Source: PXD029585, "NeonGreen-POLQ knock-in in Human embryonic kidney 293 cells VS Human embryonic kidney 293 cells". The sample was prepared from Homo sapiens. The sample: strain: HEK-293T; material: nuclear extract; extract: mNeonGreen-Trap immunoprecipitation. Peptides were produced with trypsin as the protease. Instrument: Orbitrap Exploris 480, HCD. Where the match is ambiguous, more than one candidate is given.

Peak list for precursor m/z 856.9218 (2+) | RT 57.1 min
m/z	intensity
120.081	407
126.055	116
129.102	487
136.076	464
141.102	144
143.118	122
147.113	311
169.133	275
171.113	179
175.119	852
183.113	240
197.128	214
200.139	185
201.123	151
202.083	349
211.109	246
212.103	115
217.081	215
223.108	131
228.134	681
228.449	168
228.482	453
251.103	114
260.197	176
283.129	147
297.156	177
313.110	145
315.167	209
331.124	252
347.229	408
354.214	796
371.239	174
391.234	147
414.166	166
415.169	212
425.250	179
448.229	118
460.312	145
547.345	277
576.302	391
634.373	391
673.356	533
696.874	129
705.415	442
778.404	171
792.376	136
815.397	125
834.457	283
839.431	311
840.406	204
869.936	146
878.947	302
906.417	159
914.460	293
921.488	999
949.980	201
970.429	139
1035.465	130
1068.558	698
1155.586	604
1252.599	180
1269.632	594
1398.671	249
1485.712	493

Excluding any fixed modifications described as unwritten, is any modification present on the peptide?
Modifications to report: none.

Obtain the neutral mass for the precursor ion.
1711.829 Da, i.e. (m/z − 1.00728) × 2.

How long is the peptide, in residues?
16 amino acid residues.

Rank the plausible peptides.
INSENSFSEASSLSLK
Probability correct: 0.99
Alternative assignments: n/a

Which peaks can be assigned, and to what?
- imm. F, 120.081
- y1-H2O, 129.102
- y1, 147.113
- int(SL-H2O), 183.113
- a2, 200.139
- int(SL), 201.123
- int(NS), 202.083
- b2-NH3, 211.109
- int(SE), 217.081
- b2, 228.134
- y2, 260.197
- b3-H2O, 297.156
- b3, 315.167
- int(NSE), 331.124
- y3, 347.229
- y4, 460.312
- y5, 547.345
- y6, 634.373
- y7, 705.415
- y8, 834.457
- y9, 921.488
- y10, 1068.558
- y11, 1155.586
- y12-NH3, 1252.599
- y12, 1269.632
- y13, 1398.671
- y14, 1485.712

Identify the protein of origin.
SMC5-SMC6 complex localization factor protein 2 (SLF2, Q8IX21), residues 261 to 276.

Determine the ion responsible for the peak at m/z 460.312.
m/z 460.312 is labelled y4, which refers to the last 4 residues (LSLK), charge 1+.

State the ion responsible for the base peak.
The ion y9 gives the peak at m/z 921.488; it corresponds to the last 9 residues (SEASSLSLK), charge 1+.